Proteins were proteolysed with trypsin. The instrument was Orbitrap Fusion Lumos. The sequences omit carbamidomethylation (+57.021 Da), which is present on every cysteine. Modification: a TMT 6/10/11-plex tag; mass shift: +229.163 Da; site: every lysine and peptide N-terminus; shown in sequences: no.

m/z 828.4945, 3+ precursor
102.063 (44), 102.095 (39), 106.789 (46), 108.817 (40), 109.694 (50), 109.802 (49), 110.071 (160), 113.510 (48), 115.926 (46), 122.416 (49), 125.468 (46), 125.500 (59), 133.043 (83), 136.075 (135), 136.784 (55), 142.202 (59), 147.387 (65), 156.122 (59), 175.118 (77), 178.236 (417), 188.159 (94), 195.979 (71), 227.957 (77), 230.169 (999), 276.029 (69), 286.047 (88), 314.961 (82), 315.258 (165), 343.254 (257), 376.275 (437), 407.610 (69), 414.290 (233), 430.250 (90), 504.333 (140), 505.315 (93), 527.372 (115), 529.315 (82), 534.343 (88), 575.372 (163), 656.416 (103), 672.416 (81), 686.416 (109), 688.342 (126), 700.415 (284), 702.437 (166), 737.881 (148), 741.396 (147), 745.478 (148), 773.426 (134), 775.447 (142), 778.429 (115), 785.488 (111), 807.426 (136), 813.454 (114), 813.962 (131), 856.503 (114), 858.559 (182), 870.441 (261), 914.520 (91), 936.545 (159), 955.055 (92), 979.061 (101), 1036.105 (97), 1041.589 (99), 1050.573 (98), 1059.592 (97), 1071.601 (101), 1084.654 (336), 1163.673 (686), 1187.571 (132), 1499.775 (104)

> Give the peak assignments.
intact tag 230.169; a1 315.258; b1 343.254; y1 376.275; b2 414.290; y2 504.333; b3 527.372; y3 575.372; b4 656.416; b8(2+) 700.415; y5 745.478; y10(2+) 785.488; b10(2+) 813.454; b10(2+) isotope 813.962; y6 858.559; b13(2+) 955.055; y13(2+) 979.061; y8 1084.654

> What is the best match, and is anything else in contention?
1. LALEEEQKPELGLAQK - secure

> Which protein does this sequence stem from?
Sodium-dependent phosphate transport protein 2A (SLC34A1, A0ABI7YBR4), residues 78 to 93.

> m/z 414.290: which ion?
The peak at m/z 414.290 is assigned to b2, which represents the first 2 residues (LA), charge 1+.